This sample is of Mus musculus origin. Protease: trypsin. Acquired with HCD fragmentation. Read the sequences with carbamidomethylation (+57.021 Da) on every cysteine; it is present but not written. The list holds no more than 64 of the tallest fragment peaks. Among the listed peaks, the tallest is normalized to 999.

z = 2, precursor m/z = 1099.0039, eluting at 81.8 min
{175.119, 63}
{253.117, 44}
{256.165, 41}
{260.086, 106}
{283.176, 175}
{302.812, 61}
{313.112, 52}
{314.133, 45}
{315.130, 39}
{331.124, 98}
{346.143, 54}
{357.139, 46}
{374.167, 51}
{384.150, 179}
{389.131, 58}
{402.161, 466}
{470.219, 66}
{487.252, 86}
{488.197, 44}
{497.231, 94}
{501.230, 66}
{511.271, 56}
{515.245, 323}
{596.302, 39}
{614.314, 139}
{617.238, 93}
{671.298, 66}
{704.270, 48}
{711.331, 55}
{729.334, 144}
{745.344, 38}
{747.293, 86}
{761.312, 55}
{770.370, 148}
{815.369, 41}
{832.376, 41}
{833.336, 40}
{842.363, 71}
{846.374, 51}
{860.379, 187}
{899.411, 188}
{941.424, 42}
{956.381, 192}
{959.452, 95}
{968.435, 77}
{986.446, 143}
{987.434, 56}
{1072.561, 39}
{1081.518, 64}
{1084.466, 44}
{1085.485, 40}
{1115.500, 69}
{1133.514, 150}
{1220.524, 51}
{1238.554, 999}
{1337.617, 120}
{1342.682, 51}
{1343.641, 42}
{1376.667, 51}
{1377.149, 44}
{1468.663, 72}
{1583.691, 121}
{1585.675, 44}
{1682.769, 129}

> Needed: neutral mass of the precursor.
Computed: 2195.993 Da. Method: (m/z − 1.00728) × 2.

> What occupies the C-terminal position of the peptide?
Serine, symbol S.

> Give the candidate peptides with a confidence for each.
1. SGDAAIVDMVPGKPMCVESFS [0.99]

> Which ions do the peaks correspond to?
y2 +FS (253.117), y8 (956.381), y9 +K (1084.466), y11 +PG (1238.554), y12 +V (1337.617), y13 +M (1468.663), y14 +D (1583.691), y15 +V (1682.769), b3 +SGD (260.086), b4 +A (331.124), b5 +A (402.161), b6 +I (515.245), b7 +V (614.314), b8 +D (729.334), b9 +M (860.379), b10 +V (959.452), b16++ (815.369), b4-H2O (313.112), b5-H2O (384.150), b6-H2O (497.231), b7-H2O (596.302), b8-H2O (711.331), b9-H2O (842.363), a5 (374.167), a6 (487.252), internal-AAI (256.165), internal-PGK (283.176), internal-GDAA (315.130), internal-VDM (346.143), internal-PMC (389.131), internal-PMCV (488.197), internal-PGKPM (511.271), internal-PMCVE (617.238), internal-PGKPMC (671.298), internal-PMCVES (704.270)